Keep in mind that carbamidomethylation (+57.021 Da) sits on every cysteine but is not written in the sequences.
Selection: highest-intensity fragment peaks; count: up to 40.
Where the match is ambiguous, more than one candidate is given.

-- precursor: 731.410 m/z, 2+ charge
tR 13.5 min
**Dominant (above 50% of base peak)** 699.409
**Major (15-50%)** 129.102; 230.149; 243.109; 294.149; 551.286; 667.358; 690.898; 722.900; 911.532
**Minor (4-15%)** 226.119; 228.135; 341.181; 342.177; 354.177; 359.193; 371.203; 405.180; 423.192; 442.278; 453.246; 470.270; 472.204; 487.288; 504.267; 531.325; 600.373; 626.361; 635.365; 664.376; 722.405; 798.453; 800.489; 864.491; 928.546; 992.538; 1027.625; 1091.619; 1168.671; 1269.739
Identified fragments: 294.149: y2, 423.192: y3, 551.286: y4, 664.376: y5, 864.491: y7, 992.538: y8, 1091.619: y9, 667.358: y11(2+), 371.203: b3, 470.270: b4, 798.453: b7, 911.532: b8, 1168.671: b10, 129.102: y1-H2O, 230.149: y2-CH4SO, 359.193: y3-CH4SO, 405.180: y3-H2O, 487.288: y4-CH4SO, 600.373: y5-CH4SO, 800.489: y7-CH4SO, 928.546: y8-CH4SO, 635.365: y11-CH4SO(2+), 226.119: b2-NH3, 354.177: b3-NH3, 453.246: b4-NH3, 442.278: a4, 699.409: precursor-CH4SO(2+), 722.405: precursor-H2O(2+), 722.900: precursor-NH3(2+), 228.135: QV internal, 243.109: NQ internal, 342.177: NQV internal
Candidate: KNQVQTVIKEM[+15.9949]K 0.99
Molecular formula: C62H112N18O20S
Intensity explained: 86%
Backbone bonds with an ion: 8 of 11
Source protein: Translation initiation factor IF-3 (infC, Q0RF98)
Residues: 42-53
Species: Frankia alni

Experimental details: Sample origin: Frankia alni ACN14a. The protease here was trypsin. Instrument of acquisition: Q Exactive.